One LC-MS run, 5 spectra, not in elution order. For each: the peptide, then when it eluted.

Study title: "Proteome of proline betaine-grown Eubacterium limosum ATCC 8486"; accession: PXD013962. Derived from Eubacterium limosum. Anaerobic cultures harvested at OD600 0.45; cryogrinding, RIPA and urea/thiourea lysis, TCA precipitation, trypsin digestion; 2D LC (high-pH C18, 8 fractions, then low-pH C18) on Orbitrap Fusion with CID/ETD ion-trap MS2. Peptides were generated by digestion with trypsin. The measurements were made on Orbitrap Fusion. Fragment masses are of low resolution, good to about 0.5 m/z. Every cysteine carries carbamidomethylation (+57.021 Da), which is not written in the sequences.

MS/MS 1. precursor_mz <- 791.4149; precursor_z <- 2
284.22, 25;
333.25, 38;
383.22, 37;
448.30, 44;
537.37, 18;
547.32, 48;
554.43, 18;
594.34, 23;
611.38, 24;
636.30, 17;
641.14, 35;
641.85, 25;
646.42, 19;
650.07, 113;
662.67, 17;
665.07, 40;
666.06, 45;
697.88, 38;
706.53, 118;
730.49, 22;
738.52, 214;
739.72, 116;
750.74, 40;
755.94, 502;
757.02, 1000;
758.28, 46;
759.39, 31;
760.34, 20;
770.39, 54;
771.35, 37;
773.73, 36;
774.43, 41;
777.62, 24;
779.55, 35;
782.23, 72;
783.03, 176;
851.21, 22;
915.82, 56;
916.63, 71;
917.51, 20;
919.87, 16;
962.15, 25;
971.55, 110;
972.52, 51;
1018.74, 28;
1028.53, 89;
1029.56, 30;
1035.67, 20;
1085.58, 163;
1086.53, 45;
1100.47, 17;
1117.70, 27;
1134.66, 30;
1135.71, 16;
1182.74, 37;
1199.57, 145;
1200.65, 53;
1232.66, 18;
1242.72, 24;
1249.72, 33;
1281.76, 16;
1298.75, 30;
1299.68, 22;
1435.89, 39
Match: GIIVNGGPNNVVDGEK, probability 99%
Identified fragments:
284.22, 25 "b3";
333.25, 38 "y3";
383.22, 37 "b4";
448.30, 44 "y4";
537.37, 18 "b6-17";
547.32, 48 "y5";
554.43, 18 "b6";
594.34, 23 "b7-17";
611.38, 24 "b7";
636.30, 17 "none";
641.14, 35 "none";
641.85, 25 "none";
646.42, 19 "y6";
650.07, 113 "y13(2+)";
662.67, 17 "none";
665.07, 40 "none";
666.06, 45 "none";
697.88, 38 "none";
706.53, 118 "y14(2+)";
730.49, 22 "none";
738.52, 214 "none";
739.72, 116 "none";
750.74, 40 "none";
755.94, 502 "none";
757.02, 1000 "none";
758.28, 46 "none";
759.39, 31 "none";
760.34, 20 "none";
770.39, 54 "none";
771.35, 37 "none";
773.73, 36 "none";
774.43, 41 "none";
777.62, 24 "none";
779.55, 35 "none";
782.23, 72 "none";
783.03, 176 "none";
851.21, 22 "none";
915.82, 56 "none";
916.63, 71 "none";
917.51, 20 "none";
919.87, 16 "none";
962.15, 25 "none";
971.55, 110 "y9";
972.52, 51 "y9 iso1";
1018.74, 28 "none";
1028.53, 89 "y10";
1029.56, 30 "y10 iso1";
1035.67, 20 "b11";
1085.58, 163 "y11";
1086.53, 45 "y11 iso1";
1100.47, 17 "none";
1117.70, 27 "b12-17";
1134.66, 30 "b12";
1135.71, 16 "b12 iso1";
1182.74, 37 "none";
1199.57, 145 "y12";
1200.65, 53 "y12 iso1";
1232.66, 18 "b13-17";
1242.72, 24 "none";
1249.72, 33 "b13";
1281.76, 16 "none";
1298.75, 30 "y13";
1299.68, 22 "y13 iso1";
1435.89, 39 "b15"
tR = 24.6 min

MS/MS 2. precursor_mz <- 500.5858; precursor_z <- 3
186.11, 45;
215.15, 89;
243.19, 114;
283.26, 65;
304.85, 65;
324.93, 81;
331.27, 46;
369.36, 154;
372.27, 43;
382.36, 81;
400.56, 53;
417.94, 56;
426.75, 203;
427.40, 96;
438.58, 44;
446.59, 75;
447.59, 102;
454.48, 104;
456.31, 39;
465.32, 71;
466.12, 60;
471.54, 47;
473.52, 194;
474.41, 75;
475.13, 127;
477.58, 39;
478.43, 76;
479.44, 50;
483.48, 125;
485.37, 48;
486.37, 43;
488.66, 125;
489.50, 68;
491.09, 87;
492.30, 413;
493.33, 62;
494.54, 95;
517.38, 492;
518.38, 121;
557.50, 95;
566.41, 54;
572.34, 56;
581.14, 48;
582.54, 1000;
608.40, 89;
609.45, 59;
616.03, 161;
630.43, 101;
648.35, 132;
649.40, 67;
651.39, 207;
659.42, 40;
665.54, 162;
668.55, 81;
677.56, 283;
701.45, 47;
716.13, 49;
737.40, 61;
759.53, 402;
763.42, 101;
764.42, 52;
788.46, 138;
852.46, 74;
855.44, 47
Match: GPKPLDEDMGEAIK, probability 99%
Identified fragments:
186.11, 45 "none";
215.15, 89 "none";
243.19, 114 "y2-17";
283.26, 65 "b3";
304.85, 65 "none";
324.93, 81 "y6(2+)";
331.27, 46 "y3";
369.36, 154 "b7(2+)";
372.27, 43 "none";
382.36, 81 "y7(2+)";
400.56, 53 "none";
417.94, 56 "none";
426.75, 203 "b8(2+)";
427.40, 96 "none";
438.58, 44 "none";
446.59, 75 "none";
447.59, 102 "none";
454.48, 104 "none";
456.31, 39 "none";
465.32, 71 "none";
466.12, 60 "none";
471.54, 47 "none";
473.52, 194 "none";
474.41, 75 "none";
475.13, 127 "none";
477.58, 39 "none";
478.43, 76 "none";
479.44, 50 "none";
483.48, 125 "b9-18(2+)";
485.37, 48 "none";
486.37, 43 "none";
488.66, 125 "none";
489.50, 68 "none";
491.09, 87 "none";
492.30, 413 "b9(2+)";
493.33, 62 "none";
494.54, 95 "none";
517.38, 492 "y5";
518.38, 121 "y5 iso1";
557.50, 95 "none";
566.41, 54 "none";
572.34, 56 "none";
581.14, 48 "none";
582.54, 1000 "none";
608.40, 89 "b6";
609.45, 59 "none";
616.03, 161 "none";
630.43, 101 "y6-18";
648.35, 132 "y6";
649.40, 67 "y6 iso1";
651.39, 207 "none";
659.42, 40 "none";
665.54, 162 "none";
668.55, 81 "b13-18(2+)";
677.56, 283 "b13(2+)";
701.45, 47 "none";
716.13, 49 "none";
737.40, 61 "b7";
759.53, 402 "none";
763.42, 101 "y7";
764.42, 52 "y7 iso1";
788.46, 138 "none";
852.46, 74 "b8";
855.44, 47 "none"
tR = 23.3 min

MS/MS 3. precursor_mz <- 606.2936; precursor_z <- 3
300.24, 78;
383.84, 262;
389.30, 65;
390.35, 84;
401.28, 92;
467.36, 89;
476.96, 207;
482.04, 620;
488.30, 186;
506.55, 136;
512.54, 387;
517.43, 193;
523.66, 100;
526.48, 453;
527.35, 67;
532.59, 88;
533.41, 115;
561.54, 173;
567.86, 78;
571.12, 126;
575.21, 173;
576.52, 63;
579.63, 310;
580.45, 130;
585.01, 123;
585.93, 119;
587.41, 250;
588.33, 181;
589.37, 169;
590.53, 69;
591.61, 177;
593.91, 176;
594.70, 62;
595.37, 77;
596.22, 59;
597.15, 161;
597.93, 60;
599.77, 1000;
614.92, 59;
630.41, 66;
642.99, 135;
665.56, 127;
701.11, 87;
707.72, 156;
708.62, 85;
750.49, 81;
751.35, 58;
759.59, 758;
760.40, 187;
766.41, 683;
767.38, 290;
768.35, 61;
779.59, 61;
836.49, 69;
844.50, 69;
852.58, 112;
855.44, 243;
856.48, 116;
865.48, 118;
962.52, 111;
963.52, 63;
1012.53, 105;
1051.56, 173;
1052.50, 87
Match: LWTGHEMPVYDVQNK, probability 99%
Identified fragments:
300.24, 78 "b2";
383.84, 262 "y6(2+)";
389.30, 65 "y3";
390.35, 84 "none";
401.28, 92 "b3";
467.36, 89 "none";
476.96, 207 "b8(2+)";
482.04, 620 "y8(2+)";
488.30, 186 "y4";
506.55, 136 "none";
512.54, 387 "none";
517.43, 193 "b9-18(2+)";
523.66, 100 "none";
526.48, 453 "b9(2+)";
527.35, 67 "none";
532.59, 88 "none";
533.41, 115 "none";
561.54, 173 "none";
567.86, 78 "none";
571.12, 126 "none";
575.21, 173 "none";
576.52, 63 "none";
579.63, 310 "none";
580.45, 130 "none";
585.01, 123 "none";
585.93, 119 "none";
587.41, 250 "none";
588.33, 181 "none";
589.37, 169 "none";
590.53, 69 "none";
591.61, 177 "none";
593.91, 176 "none";
594.70, 62 "none";
595.37, 77 "b5";
596.22, 59 "none";
597.15, 161 "none";
597.93, 60 "none";
599.77, 1000 "none";
614.92, 59 "none";
630.41, 66 "none";
642.99, 135 "none";
665.56, 127 "b11(2+)";
701.11, 87 "none";
707.72, 156 "none";
708.62, 85 "none";
750.49, 81 "none";
751.35, 58 "none";
759.59, 758 "y13(2+)";
760.40, 187 "none";
766.41, 683 "y6";
767.38, 290 "y6 iso1";
768.35, 61 "none";
779.59, 61 "none";
836.49, 69 "none";
844.50, 69 "none";
852.58, 112 "y14(2+)";
855.44, 243 "b7";
856.48, 116 "b7 iso1";
865.48, 118 "y7";
962.52, 111 "y8";
963.52, 63 "y8 iso1";
1012.53, 105 "none";
1051.56, 173 "b9";
1052.50, 87 "b9 iso1"
tR = 26.4 min

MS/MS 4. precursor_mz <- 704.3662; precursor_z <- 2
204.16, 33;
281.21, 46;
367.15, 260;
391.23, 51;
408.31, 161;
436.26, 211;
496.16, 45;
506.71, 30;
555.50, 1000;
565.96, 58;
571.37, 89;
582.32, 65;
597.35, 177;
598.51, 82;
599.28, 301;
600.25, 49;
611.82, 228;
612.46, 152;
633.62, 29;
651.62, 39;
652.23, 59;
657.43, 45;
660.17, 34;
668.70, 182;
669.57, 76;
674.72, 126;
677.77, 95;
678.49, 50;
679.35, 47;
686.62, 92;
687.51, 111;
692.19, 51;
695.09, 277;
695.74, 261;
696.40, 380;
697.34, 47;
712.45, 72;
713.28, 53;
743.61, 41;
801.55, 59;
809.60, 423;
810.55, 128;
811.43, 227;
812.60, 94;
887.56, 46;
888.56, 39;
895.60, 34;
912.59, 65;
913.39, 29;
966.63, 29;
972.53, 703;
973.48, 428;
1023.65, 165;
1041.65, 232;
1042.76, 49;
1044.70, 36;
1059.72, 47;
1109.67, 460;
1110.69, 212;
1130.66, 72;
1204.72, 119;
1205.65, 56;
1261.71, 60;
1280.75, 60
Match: ANIHYLVTEYGK, probability 99%
Identified fragments:
204.16, 33 "y2";
281.21, 46 "b3-18";
367.15, 260 "y3";
391.23, 51 "none";
408.31, 161 "a4";
436.26, 211 "b4";
496.16, 45 "y4";
506.71, 30 "none";
555.50, 1000 "y9(2+)";
565.96, 58 "none";
571.37, 89 "a5";
582.32, 65 "b5-17";
597.35, 177 "y5";
598.51, 82 "y5 iso1";
599.28, 301 "b5";
600.25, 49 "b5 iso1";
611.82, 228 "y10(2+)";
612.46, 152 "none";
633.62, 29 "none";
651.62, 39 "none";
652.23, 59 "none";
657.43, 45 "none";
660.17, 34 "none";
668.70, 182 "none";
669.57, 76 "none";
674.72, 126 "none";
677.77, 95 "none";
678.49, 50 "y6-18";
679.35, 47 "none";
686.62, 92 "none";
687.51, 111 "none";
692.19, 51 "none";
695.09, 277 "none";
695.74, 261 "p-18(2+)";
696.40, 380 "y6";
697.34, 47 "y6 iso1";
712.45, 72 "b6";
713.28, 53 "none";
743.61, 41 "none";
801.55, 59 "none";
809.60, 423 "y7";
810.55, 128 "y7 iso1";
811.43, 227 "b7";
812.60, 94 "b7 iso1";
887.56, 46 "none";
888.56, 39 "none";
895.60, 34 "b8-17";
912.59, 65 "b8";
913.39, 29 "none";
966.63, 29 "none";
972.53, 703 "y8";
973.48, 428 "y8 iso1";
1023.65, 165 "b9-18";
1041.65, 232 "b9";
1042.76, 49 "b9 iso1";
1044.70, 36 "none";
1059.72, 47 "none";
1109.67, 460 "y9";
1110.69, 212 "y9 iso1";
1130.66, 72 "none";
1204.72, 119 "b10";
1205.65, 56 "none";
1261.71, 60 "b11";
1280.75, 60 "none"
tR = 24.7 min

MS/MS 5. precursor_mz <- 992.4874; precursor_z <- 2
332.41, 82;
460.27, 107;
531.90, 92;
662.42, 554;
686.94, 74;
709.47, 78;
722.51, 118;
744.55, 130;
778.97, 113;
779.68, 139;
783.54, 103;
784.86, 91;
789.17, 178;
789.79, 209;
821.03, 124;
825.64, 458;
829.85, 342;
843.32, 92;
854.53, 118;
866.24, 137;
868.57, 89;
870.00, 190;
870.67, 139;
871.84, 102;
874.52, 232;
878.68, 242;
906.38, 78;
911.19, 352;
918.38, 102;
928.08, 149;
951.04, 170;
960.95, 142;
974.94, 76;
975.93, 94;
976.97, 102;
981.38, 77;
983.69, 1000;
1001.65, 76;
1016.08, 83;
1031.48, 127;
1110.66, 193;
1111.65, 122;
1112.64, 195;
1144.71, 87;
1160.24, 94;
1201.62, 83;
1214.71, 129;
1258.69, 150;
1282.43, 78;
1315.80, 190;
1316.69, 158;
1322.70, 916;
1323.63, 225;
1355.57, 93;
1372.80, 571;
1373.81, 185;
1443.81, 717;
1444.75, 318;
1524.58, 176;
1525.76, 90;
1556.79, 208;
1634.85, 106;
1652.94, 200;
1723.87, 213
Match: EVAQIAGGGGGGRPDMAQAGGK, probability 99%
Identified fragments:
332.41, 82 "y4";
460.27, 107 "y5";
531.90, 92 "none";
662.42, 554 "y7";
686.94, 74 "y16(2+)";
709.47, 78 "b8-17";
722.51, 118 "y17(2+)";
744.55, 130 "none";
778.97, 113 "y18(2+)";
779.68, 139 "none";
783.54, 103 "b9";
784.86, 91 "none";
789.17, 178 "none";
789.79, 209 "none";
821.03, 124 "none";
825.64, 458 "none";
829.85, 342 "none";
843.32, 92 "none";
854.53, 118 "none";
866.24, 137 "none";
868.57, 89 "none";
870.00, 190 "none";
870.67, 139 "none";
871.84, 102 "none";
874.52, 232 "y9";
878.68, 242 "y20(2+)";
906.38, 78 "none";
911.19, 352 "none";
918.38, 102 "none";
928.08, 149 "y21(2+)";
951.04, 170 "none";
960.95, 142 "none";
974.94, 76 "none";
975.93, 94 "none";
976.97, 102 "none";
981.38, 77 "none";
983.69, 1000 "p-18(2+)";
1001.65, 76 "none";
1016.08, 83 "none";
1031.48, 127 "none";
1110.66, 193 "b13";
1111.65, 122 "b13 iso1";
1112.64, 195 "none";
1144.71, 87 "y12";
1160.24, 94 "none";
1201.62, 83 "y13";
1214.71, 129 "none";
1258.69, 150 "y14";
1282.43, 78 "none";
1315.80, 190 "y15";
1316.69, 158 "y15 iso1";
1322.70, 916 "b15";
1323.63, 225 "b15 iso1";
1355.57, 93 "none";
1372.80, 571 "y16";
1373.81, 185 "y16 iso1";
1443.81, 717 "y17";
1444.75, 318 "y17 iso1";
1524.58, 176 "none";
1525.76, 90 "none";
1556.79, 208 "y18";
1634.85, 106 "b18-18";
1652.94, 200 "b18";
1723.87, 213 "b19"
tR = 20.6 min